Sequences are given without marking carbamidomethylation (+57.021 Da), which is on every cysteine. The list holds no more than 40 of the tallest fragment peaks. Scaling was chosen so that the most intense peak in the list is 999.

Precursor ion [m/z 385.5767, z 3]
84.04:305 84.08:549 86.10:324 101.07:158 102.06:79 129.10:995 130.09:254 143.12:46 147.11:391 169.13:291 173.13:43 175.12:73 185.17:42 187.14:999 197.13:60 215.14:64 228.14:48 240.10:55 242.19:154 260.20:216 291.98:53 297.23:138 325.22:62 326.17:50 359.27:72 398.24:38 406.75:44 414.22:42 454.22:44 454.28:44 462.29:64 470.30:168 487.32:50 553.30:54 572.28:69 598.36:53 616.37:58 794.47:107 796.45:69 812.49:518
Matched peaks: E-18 immonium (84.04), K-17 immonium (84.08), L/I immonium (86.10), Q immonium (101.07), E immonium (102.06), y(1)-18 (129.10), y(1)-17 (130.09), y(1) (147.11), a(2) (187.14), b(2)-18 (197.13), b(2) (215.14), QV internal (228.14), y(2)-18 (242.19), y(2) (260.20), b(3)-18 (325.22), PVE internal (326.17), y(3) (359.27), y(7)-17^2+ (398.24), y(7)^2+ (406.75), y(8)-17^2+ (462.29), y(4)-17 (470.30), y(4) (487.32), PVEQV internal (553.30), y(5)-18 (598.36), y(5) (616.37), y(7)-18 (794.47), b(7) (796.45), y(7) (812.49)
Proposed sequence: TLKPVEQVLK (confidence 99%)
Modifications: none
Chemical formula: C53H95N13O15
Theoretical neutral mass: 1153.7071 Da
Explained intensity: 86%
Bond coverage: 7 of 9
Neutral mass: 1153.708 Da
Order taken from the database: T1-L2, P4-V5

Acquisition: Sample species: Verticillium dahliae JR2. Conditions of this sample: strain: JR2; material: mycelium; medium: potato dextrose medium; time: 72 h growth; extract: GFP-Trap affinity pull-down. Protease: trypsin. The instrument was Q Exactive HF. The software merged each recognised isotope cluster into one peak at charge 1.